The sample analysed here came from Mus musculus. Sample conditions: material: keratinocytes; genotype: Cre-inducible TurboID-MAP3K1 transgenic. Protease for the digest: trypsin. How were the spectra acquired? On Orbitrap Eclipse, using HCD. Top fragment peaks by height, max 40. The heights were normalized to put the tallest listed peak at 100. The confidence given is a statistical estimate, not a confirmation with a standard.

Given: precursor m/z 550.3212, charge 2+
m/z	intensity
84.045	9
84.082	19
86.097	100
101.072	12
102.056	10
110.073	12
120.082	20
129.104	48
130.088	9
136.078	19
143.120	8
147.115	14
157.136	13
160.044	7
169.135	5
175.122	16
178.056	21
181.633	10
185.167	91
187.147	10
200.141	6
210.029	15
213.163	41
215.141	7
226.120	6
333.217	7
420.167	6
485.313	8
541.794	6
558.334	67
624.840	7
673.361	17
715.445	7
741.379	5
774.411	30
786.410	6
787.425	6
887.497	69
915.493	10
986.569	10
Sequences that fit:
1) IVLTDPQSVK | 0.99
Modifications: none; Formula: C49H86N12O16; Monoisotopic mass: 1098.6285 Da; Precursor error: -0.6 ppm; Explained intensity: 72%; Cleavages seen: 7 of 9; Protein: Mitogen-activated protein kinase 6 (Mapk6, Q61532); Protein's organism: Mus musculus; Measured neutral mass: 1098.628 Da; Order not fixed by the main ion series: P6-Q7, S8-V9
Fragment ions:
84.045	9	imm Q-NH3
84.082	19	imm K-NH3
86.097	100	imm L/I
101.072	12	imm Q
102.056	10	?
110.073	12	?
120.082	20	?
129.104	48	y1-H2O
130.088	9	y1-NH3
136.078	19	?
143.120	8	?
147.115	14	y1
157.136	13	?
160.044	7	?
169.135	5	?
175.122	16	?
178.056	21	?
181.633	10	?
185.167	91	a2
187.147	10	internal LT-CO
200.141	6	?
210.029	15	?
213.163	41	b2
215.141	7	internal LT
226.120	6	internal PQ
333.217	7	y3
420.167	6	?
485.313	8	?
541.794	6	?
558.334	67	y5
624.840	7	?
673.361	17	y6
715.445	7	?
741.379	5	?
774.411	30	y7
786.410	6	?
787.425	6	?
887.497	69	y8
915.493	10	?
986.569	10	y9